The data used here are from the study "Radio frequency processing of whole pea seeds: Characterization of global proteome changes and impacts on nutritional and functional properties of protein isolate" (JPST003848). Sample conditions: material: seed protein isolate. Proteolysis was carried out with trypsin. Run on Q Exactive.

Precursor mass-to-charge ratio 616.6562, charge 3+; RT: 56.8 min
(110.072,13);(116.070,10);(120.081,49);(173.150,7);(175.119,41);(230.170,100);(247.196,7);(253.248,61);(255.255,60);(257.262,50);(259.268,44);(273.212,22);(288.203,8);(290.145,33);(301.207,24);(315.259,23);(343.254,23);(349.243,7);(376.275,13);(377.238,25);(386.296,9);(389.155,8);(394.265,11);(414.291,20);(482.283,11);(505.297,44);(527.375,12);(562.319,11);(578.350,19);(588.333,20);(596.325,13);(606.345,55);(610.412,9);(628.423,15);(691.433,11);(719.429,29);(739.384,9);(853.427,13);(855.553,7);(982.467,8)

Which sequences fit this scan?
[TMT6plex]-FQTLFENE[Methyl]NGHIR
Certainty: 90%

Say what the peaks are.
{"110.072": "imm(H)", "120.081": "imm(F)", "175.119": "y1", "230.170": "whole tag", "288.203": "y2", "349.243": "a1", "377.238": "b1", "482.283": "y4", "505.297": "b2", "578.350": "a3", "588.333": "b3-H2O", "596.325": "y5", "606.345": "b3", "691.433": "a4", "719.429": "b4", "739.384": "y6", "853.427": "y7", "982.467": "y8"}

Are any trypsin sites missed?
None.

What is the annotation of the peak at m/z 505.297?
The peak at m/z 505.297 is b2: the first 2 residues (FQ), charge 1+.